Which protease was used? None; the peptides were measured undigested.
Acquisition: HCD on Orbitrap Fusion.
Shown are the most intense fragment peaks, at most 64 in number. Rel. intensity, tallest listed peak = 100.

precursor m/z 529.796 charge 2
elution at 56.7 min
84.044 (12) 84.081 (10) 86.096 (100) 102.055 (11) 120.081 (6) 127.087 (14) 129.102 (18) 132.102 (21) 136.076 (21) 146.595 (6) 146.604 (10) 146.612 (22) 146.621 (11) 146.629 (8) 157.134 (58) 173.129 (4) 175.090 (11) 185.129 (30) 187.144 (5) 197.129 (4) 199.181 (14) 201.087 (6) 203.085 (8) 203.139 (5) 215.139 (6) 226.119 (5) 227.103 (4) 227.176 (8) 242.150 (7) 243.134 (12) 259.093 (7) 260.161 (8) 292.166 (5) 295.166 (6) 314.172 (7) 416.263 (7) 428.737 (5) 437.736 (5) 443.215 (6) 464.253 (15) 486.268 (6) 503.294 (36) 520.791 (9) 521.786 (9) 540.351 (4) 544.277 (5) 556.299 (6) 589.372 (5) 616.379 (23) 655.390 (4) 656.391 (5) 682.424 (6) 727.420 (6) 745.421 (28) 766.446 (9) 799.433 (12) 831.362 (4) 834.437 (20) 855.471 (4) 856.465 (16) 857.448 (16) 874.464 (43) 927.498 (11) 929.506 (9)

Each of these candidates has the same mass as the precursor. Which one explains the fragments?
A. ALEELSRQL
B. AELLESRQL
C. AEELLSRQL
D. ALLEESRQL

Answer: A (ALEELSRQL). Matched b and y fragment ions: 15 for A, 11 for B, 11 for C and 11 for D.

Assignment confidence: secure
Labelled peaks: {"imm E-H2O": 84.044, "imm L/I": 86.096, "imm E": 102.055, "y_1": 132.102, "a_2": 157.134, "b_2": 185.129, "y_2-H2O": 242.150, "y_2-NH3": 243.134, "internal-EE": 259.093, "y_2": 260.161, "b_3": 314.172, "y_3": 416.263, "y_7²⁺": 437.736, "b_4": 443.215, "b_8²⁺": 464.253, "y_4-NH3": 486.268, "y_4": 503.294, "prec-H2O²⁺": 520.791, "b_5": 556.299, "y_5": 616.379, "y_6": 745.421, "b_7": 799.433, "y_7": 874.464, "b_8": 927.498}